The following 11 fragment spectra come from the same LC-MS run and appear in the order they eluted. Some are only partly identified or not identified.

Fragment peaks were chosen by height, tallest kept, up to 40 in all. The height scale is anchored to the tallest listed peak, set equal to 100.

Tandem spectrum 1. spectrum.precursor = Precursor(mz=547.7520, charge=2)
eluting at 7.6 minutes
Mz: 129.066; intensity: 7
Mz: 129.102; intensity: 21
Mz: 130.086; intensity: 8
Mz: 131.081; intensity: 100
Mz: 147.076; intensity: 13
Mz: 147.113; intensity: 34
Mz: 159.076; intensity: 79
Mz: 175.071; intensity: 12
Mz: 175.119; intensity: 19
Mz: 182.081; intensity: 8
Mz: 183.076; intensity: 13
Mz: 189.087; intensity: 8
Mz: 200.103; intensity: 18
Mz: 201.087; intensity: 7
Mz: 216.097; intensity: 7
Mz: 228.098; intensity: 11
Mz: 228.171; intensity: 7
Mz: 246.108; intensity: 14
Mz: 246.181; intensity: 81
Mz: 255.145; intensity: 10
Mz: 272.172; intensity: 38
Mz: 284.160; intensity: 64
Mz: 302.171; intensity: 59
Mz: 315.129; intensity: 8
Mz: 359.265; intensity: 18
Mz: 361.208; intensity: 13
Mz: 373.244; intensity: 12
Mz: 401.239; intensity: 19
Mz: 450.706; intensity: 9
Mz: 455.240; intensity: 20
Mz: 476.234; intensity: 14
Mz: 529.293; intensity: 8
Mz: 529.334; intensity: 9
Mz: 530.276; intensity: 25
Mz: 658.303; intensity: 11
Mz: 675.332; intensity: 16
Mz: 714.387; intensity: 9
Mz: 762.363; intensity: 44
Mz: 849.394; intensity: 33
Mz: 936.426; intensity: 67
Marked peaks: 147.113 is y1 +K, 246.181 is y2 +V, 361.208 is y3 +D, 476.234 is y4 +D, 675.332 is y6 +QA, 762.363 is y7 +S, 849.394 is y8 +S, 936.426 is y9 +S, 159.076 is b2 +SA, 246.108 is b3 +S, 129.102 is y1-H2O, 130.086 is y1-NH3, 228.171 is y2-H2O, 658.303 is y6-NH3, 228.098 is b3-H2O, 315.129 is b4-H2O, 131.081 is a2, 147.076 is int(SS-CO), 175.071 is int(SS), 200.103 is int(QA), 216.097 is int(SQ)
Proposed sequence: SASSSQADDVK
Conf.: near certain
Share of listed intensity explained: 63%
Protein: Nascent polypeptide-associated complex subunit beta (A0A0F7SK58)
Order not fixed by the main ion series: S1-A2, Q6-A7

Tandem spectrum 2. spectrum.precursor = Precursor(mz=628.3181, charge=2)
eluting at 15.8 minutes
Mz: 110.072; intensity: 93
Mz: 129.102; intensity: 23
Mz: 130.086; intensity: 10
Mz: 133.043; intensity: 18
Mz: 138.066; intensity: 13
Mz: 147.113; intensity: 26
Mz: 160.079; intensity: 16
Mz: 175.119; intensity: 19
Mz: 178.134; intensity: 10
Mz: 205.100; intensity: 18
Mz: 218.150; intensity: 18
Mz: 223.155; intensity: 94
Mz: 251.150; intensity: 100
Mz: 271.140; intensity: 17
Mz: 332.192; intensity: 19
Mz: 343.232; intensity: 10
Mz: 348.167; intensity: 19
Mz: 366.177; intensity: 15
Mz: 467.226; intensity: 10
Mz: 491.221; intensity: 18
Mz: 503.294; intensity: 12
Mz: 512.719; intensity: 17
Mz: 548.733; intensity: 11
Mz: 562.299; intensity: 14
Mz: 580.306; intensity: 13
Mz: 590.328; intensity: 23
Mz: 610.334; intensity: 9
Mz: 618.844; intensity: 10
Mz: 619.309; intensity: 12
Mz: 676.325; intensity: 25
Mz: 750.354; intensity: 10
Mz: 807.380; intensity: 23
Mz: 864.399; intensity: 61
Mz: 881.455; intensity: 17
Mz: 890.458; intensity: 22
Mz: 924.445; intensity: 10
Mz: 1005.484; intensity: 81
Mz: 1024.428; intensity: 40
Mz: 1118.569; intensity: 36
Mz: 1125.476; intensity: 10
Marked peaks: 147.113 is y1 +K, 218.150 is y2 +A, 332.192 is y3 +N, 676.325 is y6 +SQE, 890.458 is y8 +TI, 1005.484 is y9 +D, 1118.569 is y10 +L, 251.150 is b2 +HL, 366.177 is b3 +D, 467.226 is b4 +T, 580.306 is b5 +I, 924.445 is b8 +SQE, 129.102 is y1-H2O, 130.086 is y1-NH3, 348.167 is b3-H2O, 562.299 is b5-H2O, 223.155 is a2, 619.309 is precursor-H2O 2+, 110.072 is Imm-H
Proposed sequence: HLDTISQENAK
Conf.: near certain
Share of listed intensity explained: 63%
Protein: ATP-dependent RNA helicase DBP2-A (A0A0F7SPJ4)
Order not fixed by the main ion series: S6-E8
Apparently also in the isolation window: MTC(+57.02)GGC(+57.02)SGAVTR (2+), giving 175.119 is y1, 503.294 is y5, 590.328 is y6, 750.354 is y7, 807.380 is y8, 864.399 is y9, 1024.428 is y10, 1125.476 is y11

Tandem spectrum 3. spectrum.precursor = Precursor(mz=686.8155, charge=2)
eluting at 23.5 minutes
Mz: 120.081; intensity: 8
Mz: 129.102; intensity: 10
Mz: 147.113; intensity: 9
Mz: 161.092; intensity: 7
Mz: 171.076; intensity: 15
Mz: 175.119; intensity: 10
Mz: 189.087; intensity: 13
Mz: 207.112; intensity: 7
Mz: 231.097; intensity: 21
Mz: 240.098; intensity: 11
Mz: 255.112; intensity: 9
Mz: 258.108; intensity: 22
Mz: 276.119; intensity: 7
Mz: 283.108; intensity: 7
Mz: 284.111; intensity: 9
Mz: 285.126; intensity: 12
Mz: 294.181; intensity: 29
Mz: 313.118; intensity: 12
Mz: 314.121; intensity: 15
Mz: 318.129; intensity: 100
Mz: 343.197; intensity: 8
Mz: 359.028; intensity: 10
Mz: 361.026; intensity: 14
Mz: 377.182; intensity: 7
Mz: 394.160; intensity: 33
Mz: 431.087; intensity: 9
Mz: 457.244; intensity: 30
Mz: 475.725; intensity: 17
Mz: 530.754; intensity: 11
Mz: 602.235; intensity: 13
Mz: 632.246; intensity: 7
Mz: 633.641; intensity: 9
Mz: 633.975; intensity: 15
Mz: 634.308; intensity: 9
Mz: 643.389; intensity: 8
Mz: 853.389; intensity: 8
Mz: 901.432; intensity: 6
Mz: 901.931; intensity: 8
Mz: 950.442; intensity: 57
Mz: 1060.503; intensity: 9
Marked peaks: 147.113 is y1 +K, 853.389 is y8, 950.442 is y9 +P, 475.725 is y9 2+, 189.087 is b2 +TS, 276.119 is b3 +S, 129.102 is y1-H2O, 171.076 is b2-H2O, 258.108 is b3-H2O, 161.092 is a2, 120.081 is Imm-F
Proposed sequence: TSSFPTSTNSDTK
Conf.: very likely
Share of listed intensity explained: 28%
Protein: E3 ubiquitin-protein ligase PEP5 (A0A0F7SH19)
Order not fixed by the main ion series: T1-S2, T6-T12

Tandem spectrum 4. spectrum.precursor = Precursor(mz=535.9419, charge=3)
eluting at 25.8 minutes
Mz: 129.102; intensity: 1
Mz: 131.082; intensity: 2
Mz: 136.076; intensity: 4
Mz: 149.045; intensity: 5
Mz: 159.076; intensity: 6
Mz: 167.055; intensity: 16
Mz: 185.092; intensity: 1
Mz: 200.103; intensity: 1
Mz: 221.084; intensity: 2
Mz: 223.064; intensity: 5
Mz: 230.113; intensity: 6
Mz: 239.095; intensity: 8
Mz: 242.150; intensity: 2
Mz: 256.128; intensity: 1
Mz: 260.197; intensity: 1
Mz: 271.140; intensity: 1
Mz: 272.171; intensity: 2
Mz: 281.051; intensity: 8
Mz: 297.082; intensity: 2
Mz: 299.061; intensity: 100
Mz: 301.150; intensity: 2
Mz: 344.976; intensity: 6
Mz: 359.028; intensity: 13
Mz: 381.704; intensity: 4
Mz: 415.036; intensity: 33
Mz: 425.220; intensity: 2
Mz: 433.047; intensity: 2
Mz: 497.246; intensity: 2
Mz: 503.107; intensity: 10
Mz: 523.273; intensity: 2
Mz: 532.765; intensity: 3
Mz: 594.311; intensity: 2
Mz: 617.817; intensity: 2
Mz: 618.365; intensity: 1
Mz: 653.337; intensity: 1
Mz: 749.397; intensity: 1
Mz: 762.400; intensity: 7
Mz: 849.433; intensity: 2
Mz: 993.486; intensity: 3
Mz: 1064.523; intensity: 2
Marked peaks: 272.171 is y2 +PR, 523.273 is y4 +HN, 594.311 is y5 +A, 762.400 is y7 +PA, 381.704 is y7 2+, 849.433 is y8 +S, 425.220 is y8 2+, 993.486 is y10 +GS, 497.246 is y10 2+, 1064.523 is y11 +A, 532.765 is y11 2+, 617.817 is y13 2+ +GL, 653.337 is y14 2+ +A, 159.076 is b2 +TG, 230.113 is b3 +A, 301.150 is b4 +A, 131.082 is a2
Proposed sequence: TGAAAGLAGSSPAAHNPR
Conf.: near certain
Share of listed intensity explained: 18%
Protein: Uncharacterized protein (A0A0F7SK47)
Order not fixed by the main ion series: T1-G2, G6-L7, G9-S10, P12-A13, H15-N16, P17-R18

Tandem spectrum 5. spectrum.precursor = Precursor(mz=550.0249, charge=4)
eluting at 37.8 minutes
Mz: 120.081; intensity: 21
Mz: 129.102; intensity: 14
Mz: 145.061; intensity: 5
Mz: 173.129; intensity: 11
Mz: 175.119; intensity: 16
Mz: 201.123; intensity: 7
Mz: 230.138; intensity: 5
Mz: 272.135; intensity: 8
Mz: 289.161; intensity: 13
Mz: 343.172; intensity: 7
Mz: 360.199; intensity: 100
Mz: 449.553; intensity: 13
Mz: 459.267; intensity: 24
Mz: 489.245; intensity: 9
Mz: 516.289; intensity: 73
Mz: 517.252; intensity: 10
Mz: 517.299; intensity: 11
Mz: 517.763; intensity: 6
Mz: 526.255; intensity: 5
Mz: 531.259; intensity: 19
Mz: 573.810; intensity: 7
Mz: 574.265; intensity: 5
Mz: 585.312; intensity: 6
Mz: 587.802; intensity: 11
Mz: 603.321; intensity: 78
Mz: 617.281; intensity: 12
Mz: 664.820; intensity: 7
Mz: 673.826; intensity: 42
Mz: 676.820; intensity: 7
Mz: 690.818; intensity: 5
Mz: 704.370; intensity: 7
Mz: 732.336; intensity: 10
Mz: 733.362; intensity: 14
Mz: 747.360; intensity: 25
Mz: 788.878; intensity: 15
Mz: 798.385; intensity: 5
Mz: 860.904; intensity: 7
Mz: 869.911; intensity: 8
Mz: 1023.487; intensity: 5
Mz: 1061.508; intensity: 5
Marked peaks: 175.119 is y1 +R, 289.161 is y2 +N, 360.199 is y3 +A, 459.267 is y4 +V, 230.138 is y4 2+, 516.289 is y5 +G, 603.321 is y6 +S, 704.370 is y7 +T, 1023.487 is y10 +GDF, 201.123 is b2 +LS, 1061.508 is b9, 531.259 is b9 2+, 587.802 is b10 2+ +I, 673.826 is b12 2+ +GD, 449.553 is b12 3+, 747.360 is b13 2+ +F, 869.911 is b16 2+ +TSG, 272.135 is y2-NH3, 343.172 is y3-NH3, 585.312 is y6-H2O, 664.820 is b12-H2O 2+, 788.878 is b14-H2O 2+, 860.904 is b16-H2O 2+, 173.129 is a2, 145.061 is int(SG), 120.081 is Imm-F
Proposed sequence: LSGK(+114.04)HETGHIGDFTSGVANR
Conf.: near certain
Share of listed intensity explained: 82%
Protein: Glutamine synthetase (A0A0F7SH52)
Order not fixed by the main ion series: L1-S2, G3-H9, G11-D12

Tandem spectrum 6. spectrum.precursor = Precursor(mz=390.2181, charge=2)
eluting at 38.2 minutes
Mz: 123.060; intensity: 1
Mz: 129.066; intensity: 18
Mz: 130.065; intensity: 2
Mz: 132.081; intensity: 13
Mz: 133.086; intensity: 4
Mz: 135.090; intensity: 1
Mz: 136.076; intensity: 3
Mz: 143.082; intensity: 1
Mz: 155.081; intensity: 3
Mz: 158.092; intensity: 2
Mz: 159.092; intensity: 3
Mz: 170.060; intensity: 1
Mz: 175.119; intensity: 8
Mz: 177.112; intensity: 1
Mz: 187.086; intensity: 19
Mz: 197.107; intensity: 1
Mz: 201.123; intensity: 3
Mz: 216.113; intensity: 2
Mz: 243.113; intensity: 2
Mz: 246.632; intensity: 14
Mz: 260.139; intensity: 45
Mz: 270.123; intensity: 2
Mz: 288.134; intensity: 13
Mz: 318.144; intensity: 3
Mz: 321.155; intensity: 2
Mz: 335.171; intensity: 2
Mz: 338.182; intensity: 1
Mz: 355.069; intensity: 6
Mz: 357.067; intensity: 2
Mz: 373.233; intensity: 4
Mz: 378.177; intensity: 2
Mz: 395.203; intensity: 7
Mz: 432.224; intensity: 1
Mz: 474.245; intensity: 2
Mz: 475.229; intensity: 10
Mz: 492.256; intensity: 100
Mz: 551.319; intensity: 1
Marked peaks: 551.319 is y5, 201.123 is a2, 136.076 is Imm-Y
Proposed sequence: DLYAAVK
Conf.: toss-up

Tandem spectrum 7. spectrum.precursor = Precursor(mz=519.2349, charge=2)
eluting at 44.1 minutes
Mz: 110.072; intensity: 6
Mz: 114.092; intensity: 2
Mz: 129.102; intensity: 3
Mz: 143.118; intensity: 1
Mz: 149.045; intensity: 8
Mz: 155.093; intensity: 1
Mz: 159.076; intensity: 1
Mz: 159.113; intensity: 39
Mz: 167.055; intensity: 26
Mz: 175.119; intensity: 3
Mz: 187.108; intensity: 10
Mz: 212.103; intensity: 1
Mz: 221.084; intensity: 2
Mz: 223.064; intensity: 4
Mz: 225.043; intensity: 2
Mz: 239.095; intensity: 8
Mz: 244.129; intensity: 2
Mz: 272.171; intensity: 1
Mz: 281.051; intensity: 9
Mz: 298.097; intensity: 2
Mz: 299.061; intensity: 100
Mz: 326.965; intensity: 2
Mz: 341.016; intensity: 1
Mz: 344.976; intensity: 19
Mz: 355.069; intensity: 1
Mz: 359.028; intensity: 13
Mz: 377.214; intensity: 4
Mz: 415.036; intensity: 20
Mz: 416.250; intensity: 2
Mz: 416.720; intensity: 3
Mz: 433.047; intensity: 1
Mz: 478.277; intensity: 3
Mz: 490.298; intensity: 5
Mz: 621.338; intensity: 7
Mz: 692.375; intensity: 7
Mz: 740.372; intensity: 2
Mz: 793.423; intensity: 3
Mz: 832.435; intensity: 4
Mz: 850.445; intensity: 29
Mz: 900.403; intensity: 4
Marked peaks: 175.119 is y1 +R, 478.277 is y4 +GVF, 740.372 is y6 +FD, 900.403 is y7 +C(+57.02), 298.097 is b2 +HC(+57.02), 110.072 is Imm-H
Proposed sequence: HC(+57.02)FDGVFR
Conf.: very likely
Share of listed intensity explained: 6%
Protein: Mitochondrial carrier (A0A0F7SRW3)
Order not fixed by the main ion series: F3-D4, G5-F7
Apparently also in the isolation window: SVGTAMLTTR (2+), giving 187.108 is b2, 244.129 is b3, 377.214 is y3, 490.298 is y4, 621.338 is y5, 692.375 is y6, 793.423 is y7, 850.445 is y8

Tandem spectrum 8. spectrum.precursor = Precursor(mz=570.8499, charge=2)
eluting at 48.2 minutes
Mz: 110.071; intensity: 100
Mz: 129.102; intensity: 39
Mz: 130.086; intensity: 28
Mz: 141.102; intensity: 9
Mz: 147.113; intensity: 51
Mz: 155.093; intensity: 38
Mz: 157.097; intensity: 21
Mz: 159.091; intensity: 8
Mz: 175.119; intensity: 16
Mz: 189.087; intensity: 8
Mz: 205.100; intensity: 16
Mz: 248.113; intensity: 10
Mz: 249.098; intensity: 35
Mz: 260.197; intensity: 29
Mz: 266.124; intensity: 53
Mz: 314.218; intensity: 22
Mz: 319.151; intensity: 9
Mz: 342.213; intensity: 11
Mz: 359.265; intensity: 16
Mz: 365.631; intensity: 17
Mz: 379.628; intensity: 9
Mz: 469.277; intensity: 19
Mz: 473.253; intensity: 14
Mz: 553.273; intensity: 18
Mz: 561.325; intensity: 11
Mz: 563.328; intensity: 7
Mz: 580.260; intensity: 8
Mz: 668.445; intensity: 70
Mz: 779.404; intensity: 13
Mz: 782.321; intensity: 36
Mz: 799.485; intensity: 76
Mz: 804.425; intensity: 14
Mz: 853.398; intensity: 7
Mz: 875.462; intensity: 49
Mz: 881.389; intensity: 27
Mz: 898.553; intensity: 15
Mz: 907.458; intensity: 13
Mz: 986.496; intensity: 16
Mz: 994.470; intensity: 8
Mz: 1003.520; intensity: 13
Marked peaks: 175.119 is y1 +R, 668.445 is y6, 799.485 is y7 +M, 898.553 is y8 +V, 342.213 is b2 +K(+114.04)V, 473.253 is b3 +M, 314.218 is a2
Proposed sequence: K(+114.04)VMPAVIIR
Conf.: near certain
Share of listed intensity explained: 23%
Protein: 60s ribosomal protein l23 (A0A0F7SES1)
Order not fixed by the main ion series: P4-I8
Apparently also in the isolation window: HQAGWSDVLK (2+), giving 147.113 is y1, 260.197 is y2, 266.124 is b2, 359.265 is y3, 561.325 is y5, 580.260 is b5, 782.321 is b7, 804.425 is y7, 875.462 is y8, 881.389 is b8, 994.470 is b9, 1003.520 is y9

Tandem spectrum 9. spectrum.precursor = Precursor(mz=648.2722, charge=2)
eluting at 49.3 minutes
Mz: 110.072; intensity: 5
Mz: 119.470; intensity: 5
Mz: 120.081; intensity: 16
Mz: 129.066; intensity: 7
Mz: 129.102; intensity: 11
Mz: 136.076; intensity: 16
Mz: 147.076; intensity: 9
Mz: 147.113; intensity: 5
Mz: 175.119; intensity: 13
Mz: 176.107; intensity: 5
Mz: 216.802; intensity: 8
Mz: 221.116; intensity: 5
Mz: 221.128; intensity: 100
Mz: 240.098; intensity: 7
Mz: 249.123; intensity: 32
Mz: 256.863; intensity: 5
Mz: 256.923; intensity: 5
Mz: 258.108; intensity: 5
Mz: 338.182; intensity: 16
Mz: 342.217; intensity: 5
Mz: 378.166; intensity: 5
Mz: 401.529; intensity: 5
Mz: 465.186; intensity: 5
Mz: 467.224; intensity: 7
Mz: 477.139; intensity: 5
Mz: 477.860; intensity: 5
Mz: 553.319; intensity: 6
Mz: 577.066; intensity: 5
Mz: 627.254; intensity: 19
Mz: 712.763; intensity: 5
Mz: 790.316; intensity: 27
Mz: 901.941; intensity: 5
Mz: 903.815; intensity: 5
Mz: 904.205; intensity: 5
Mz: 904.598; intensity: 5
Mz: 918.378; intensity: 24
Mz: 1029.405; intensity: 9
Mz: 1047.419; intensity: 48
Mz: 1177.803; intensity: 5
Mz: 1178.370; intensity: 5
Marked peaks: 175.119 is y1 +R, 338.182 is y2 +Y, 467.224 is y3 +E, 627.254 is y4 +C(+57.02), 790.316 is y5 +Y, 918.378 is y6 +Q, 1047.419 is y7 +E, 249.123 is b2 +TF, 378.166 is b3 +E, 1029.405 is y7-H2O, 221.128 is a2, 240.098 is int(EQ-H2O), 258.108 is int(EQ), 120.081 is Imm-F, 136.076 is Imm-Y
Proposed sequence: TFEQYC(+57.02)EYR
Conf.: near certain
Share of listed intensity explained: 71%
Protein: Dynein heavy chain, cytoplasmic (A0A0F7SU36)
Order not fixed by the main ion series: T1-F2

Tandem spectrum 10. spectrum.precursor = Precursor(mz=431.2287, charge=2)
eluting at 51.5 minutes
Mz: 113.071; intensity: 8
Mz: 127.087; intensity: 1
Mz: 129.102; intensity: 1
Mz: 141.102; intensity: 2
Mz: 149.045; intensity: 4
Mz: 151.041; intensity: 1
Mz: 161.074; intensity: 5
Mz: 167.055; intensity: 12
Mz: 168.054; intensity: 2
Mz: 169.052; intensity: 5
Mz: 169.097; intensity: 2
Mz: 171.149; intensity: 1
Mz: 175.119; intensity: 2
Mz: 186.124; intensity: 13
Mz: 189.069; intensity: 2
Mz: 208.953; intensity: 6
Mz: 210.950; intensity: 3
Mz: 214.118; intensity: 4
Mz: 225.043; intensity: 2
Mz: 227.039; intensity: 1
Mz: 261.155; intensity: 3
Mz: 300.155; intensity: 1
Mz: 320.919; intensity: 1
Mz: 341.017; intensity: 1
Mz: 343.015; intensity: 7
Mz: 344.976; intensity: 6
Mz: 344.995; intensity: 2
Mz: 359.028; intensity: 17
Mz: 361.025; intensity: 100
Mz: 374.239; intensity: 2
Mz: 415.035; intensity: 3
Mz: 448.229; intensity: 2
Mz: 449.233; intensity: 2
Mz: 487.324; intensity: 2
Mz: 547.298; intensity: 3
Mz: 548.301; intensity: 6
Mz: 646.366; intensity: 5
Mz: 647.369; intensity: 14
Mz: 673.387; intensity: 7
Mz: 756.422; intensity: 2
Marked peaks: 261.155 is y3 +GGK, 374.239 is y4 +L, 487.324 is y5 +L, 673.387 is y7 +GE, 189.069 is b2 +GM, 129.102 is y1-H2O, 186.124 is y2-H2O, 161.074 is a2
Proposed sequence: GMGELLGGK
Conf.: very likely
Share of listed intensity explained: 13%
Protein: Zn(2)-C6 fungal-type DNA-binding domain (A0A0F7SWH6)
Order not fixed by the main ion series: G1-M2, G3-E4, G7-K9

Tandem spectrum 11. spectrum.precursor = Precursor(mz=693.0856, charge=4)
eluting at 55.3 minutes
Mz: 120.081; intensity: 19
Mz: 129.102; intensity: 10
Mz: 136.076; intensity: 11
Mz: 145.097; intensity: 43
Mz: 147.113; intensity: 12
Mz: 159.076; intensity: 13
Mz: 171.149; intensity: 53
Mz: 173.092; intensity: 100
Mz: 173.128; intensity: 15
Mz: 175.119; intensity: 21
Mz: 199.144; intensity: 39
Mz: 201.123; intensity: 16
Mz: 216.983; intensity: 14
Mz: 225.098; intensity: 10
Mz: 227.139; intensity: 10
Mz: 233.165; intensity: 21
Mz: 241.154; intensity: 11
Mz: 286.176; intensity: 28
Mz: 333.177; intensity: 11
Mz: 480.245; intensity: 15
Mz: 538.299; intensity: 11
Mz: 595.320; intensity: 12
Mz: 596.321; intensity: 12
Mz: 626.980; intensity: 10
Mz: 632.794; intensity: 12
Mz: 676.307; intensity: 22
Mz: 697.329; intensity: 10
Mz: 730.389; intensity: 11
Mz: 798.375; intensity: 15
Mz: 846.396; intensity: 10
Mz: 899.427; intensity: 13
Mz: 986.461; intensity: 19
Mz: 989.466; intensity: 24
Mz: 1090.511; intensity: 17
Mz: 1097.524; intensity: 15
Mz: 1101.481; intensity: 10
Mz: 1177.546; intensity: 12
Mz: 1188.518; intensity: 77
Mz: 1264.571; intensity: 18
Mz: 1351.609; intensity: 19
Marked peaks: 147.113 is y1 +K, 333.177 is y3 +GE, 480.245 is y4 +F, 730.389 is y6 +LH, 989.466 is y9 +GSD, 1090.511 is y10 +T, 1177.546 is y11 +S, 1264.571 is y12 +S, 632.794 is y12 2+, 1351.609 is y13 +S, 676.307 is y13 2+, 173.092 is b2 +TA, 286.176 is b3 +L, 129.102 is y1-H2O, 145.097 is a2, 159.076 is int(TG), 173.128 is int(SI-CO), 201.123 is int(SI), 120.081 is Imm-F
Proposed sequence: TALPSK(+114.04)GSSSTSSISSSTGSDLHFGEK
Conf.: very likely
Share of listed intensity explained: 51%
Protein: non-specific serine/threonine protein kinase (A0A0F7SHA9)
Order not fixed by the main ion series: T1-A2, P4-I14, G19-D21, L22-H23, G25-E26

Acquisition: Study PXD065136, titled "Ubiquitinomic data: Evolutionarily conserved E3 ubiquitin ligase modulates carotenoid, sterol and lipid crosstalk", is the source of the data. The sample comes from Phaffia rhodozyma. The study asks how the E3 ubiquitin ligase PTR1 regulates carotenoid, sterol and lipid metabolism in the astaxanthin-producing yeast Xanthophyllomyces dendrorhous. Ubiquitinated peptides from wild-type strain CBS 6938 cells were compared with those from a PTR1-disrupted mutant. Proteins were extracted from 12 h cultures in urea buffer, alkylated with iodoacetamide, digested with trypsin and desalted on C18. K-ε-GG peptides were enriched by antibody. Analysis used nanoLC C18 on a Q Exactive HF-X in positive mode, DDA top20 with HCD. Conditions of this sample: strain: CBS 6938; material: cells; time: 12 h culture; extract: K-ε-GG ubiquitin remnant peptide enrichment. Enzyme: trypsin. Fragmentation was carried out by HCD, with Q Exactive HF-X as the instrument.